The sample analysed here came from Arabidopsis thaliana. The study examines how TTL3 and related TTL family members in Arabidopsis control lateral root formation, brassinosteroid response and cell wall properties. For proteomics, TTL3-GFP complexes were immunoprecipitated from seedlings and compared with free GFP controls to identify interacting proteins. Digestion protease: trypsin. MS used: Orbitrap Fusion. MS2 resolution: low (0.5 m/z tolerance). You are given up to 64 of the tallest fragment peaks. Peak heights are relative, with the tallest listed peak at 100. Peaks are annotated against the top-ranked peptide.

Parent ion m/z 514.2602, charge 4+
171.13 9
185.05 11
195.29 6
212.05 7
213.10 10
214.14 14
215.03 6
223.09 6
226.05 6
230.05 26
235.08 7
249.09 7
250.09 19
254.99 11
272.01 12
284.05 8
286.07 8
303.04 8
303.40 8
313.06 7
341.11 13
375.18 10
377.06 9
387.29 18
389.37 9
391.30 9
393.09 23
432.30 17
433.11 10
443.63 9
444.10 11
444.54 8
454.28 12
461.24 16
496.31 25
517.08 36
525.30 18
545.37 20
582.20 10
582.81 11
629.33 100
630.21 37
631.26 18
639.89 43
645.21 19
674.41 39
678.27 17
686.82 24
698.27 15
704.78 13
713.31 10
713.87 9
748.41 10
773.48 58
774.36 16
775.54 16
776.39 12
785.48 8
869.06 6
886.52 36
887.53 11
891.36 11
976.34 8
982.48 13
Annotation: 432.30 -> y3 +ERK, 545.37 -> y4 +L, 674.41 -> y5 +E, 773.48 -> y6 +V, 387.29 -> y6^2+, 886.52 -> y7 +I, 525.30 -> y8^2+ +Y, 582.81 -> y9^2+ +N, 639.89 -> y10^2+ +D, 713.31 -> y11^2+ +F, 629.33 -> b5, 891.36 -> b7 +FD, 748.41 -> a6, 630.21 -> b5 isotope, 774.36 -> y6 isotope, 887.53 -> y7 isotope
ID: DREDLFDNYIVELERK, 0.99
Chemical formula: C90H140N24O31
Calculated monoisotopic mass: 2053.0116 Da
Share of listed intensity explained: 44%
Measured neutral mass: 2053.012 Da
Order not fixed by the main ion series: D1-L5, E14-K16